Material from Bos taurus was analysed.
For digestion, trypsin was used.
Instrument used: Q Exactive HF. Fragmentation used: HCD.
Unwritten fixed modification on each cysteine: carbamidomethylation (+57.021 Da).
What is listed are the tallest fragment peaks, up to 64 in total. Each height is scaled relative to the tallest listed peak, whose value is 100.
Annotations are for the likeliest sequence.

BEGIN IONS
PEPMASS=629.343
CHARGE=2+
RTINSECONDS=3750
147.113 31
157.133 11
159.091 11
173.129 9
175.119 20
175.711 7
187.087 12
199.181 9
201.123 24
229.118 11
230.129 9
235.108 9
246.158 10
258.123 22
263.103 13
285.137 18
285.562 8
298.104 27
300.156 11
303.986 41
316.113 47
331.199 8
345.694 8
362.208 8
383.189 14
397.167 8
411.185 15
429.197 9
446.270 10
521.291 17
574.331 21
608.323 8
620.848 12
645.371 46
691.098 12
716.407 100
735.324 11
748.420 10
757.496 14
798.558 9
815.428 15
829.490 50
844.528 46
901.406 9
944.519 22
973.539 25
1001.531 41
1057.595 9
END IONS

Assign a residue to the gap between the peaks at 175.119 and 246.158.
The gap comes to 71.039. The residue that fits is alanine (A), residue mass 71.037.

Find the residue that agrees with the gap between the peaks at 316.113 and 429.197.
Subtraction gives 113.084, which matches the residue mass of leucine or isoleucine (L/I) (113.084).

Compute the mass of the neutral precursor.
The calculation (m/z − 1.00728) × 2 returns 1256.671 Da.

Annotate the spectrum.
[(175.119, "y1 +R"), (246.158, "y2 +A"), (446.270, "y4 +SL"), (574.331, "y5 +Q"), (645.371, "y6 +A"), (716.407, "y7 +A"), (829.490, "y8 +L"), (1057.595, "y10 +DL"), (316.113, "b3 +EAD"), (429.197, "b4 +L"), (298.104, "b3-H2O"), (411.185, "b4-H2O"), (300.156, "int(ADL)")]

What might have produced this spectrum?
EADLLAAQSLAR
Confidence: 99%
Alternatives: none

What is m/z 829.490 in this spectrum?
m/z 829.490 is y8: the last 8 residues (LAAQSLAR), charge 1+.